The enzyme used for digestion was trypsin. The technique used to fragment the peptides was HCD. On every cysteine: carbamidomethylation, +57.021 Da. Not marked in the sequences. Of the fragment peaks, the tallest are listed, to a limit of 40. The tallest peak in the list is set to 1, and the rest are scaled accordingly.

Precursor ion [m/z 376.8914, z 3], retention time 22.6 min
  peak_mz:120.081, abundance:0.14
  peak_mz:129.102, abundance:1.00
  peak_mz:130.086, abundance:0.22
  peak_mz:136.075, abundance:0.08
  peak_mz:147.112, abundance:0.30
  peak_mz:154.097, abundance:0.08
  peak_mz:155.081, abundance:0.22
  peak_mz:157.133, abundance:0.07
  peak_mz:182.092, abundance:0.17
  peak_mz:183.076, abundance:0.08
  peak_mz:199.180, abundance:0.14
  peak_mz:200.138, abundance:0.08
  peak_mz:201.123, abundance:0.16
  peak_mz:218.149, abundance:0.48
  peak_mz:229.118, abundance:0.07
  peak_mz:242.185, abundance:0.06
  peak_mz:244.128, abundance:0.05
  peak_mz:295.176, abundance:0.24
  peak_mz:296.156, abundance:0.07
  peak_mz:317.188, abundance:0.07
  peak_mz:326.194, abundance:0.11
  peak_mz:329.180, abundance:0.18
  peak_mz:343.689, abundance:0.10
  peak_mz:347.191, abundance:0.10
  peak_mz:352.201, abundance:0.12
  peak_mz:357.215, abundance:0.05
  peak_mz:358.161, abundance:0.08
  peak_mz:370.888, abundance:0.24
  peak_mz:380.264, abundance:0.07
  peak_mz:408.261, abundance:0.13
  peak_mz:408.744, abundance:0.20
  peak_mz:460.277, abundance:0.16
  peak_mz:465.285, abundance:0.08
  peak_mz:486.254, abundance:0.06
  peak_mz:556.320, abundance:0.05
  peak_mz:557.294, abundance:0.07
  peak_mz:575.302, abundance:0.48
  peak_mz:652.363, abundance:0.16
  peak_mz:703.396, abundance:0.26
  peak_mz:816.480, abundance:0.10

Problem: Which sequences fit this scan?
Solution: {"QALLKDLEAK": 0.99}

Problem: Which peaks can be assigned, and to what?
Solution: 129.10 y1-18, 130.09 y1-17, 147.11 y1, 182.09 b2-18, 183.08 b2-17, 200.14 y2-18, 201.12 y2-17, 218.15 y2, 229.12 int DL, 242.19 int LK, 244.13 int KD, 295.18 b3-18, 296.16 b3-17, 326.19 b6-18^2, 329.18 y3-18, 343.69 y6-17^2, 347.19 y3, 352.20 y6^2, 357.22 int LKD, 358.16 int DLE, 370.89 prec-18^3, 408.26 b4-18, 408.74 y7^2, 460.28 y4, 465.29 y8^2, 486.25 int KDLE, 557.29 y5-18, 575.30 y5, 652.36 b6-17, 703.40 y6, 816.48 y7

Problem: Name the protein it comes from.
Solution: Caspase 3-like protein (G8XQY3), residues 14 to 23 (shared; other genes: 1).

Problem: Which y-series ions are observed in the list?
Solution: y1, y2, y3, y4, y5, y6, y7 and y8.

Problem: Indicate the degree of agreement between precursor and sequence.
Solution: Computed m/z 376.8923, giving -2.3 ppm error.

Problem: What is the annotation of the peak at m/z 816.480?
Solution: The peak at m/z 816.480 belongs to y7, i.e. the last 7 residues (LKDLEAK), charge 1+.